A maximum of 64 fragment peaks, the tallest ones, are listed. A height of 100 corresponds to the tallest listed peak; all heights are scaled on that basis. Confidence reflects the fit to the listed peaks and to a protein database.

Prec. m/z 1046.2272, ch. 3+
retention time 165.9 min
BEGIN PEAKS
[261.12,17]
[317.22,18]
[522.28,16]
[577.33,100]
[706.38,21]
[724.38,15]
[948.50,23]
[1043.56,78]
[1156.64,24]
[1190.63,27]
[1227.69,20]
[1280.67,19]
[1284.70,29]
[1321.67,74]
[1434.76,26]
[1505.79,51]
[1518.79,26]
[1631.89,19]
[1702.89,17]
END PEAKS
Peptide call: NLQRPYTVAIAGYALALMNKLEEPYLGK
Certainty: 90%
Mods: none
Formula: C144H230N36O40S
Theoretical neutral mass: 3135.6791 Da
Bonds covered: 14 of 27
Cleavage: one end was not made by the enzyme
Residues whose order the peaks leave open: N1-A9, N19-K20, L21-E22, P24-Y25, L26-K28
Peak annotations:
BEGIN PEAKS
[261.12,17] <internal PY>
[317.22,18] <y3>
[522.28,16] <b9^2>
[577.33,100] <y5>
[706.38,21] <y6>
[724.38,15] <b13^2>
[948.50,23] <y8>
[1043.56,78] <b9>
[1156.64,24] <b10>
[1190.63,27] <y10>
[1227.69,20] <b11>
[1280.67,19] <b23^2>
[1284.70,29] <b12>
[1321.67,74] <y11>
[1434.76,26] <y12>
[1505.79,51] <y13>
[1518.79,26] <b14>
[1631.89,19] <b15>
[1702.89,17] <b16>
END PEAKS

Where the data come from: Digestion: trypsin. Instrument | Q Exactive Plus.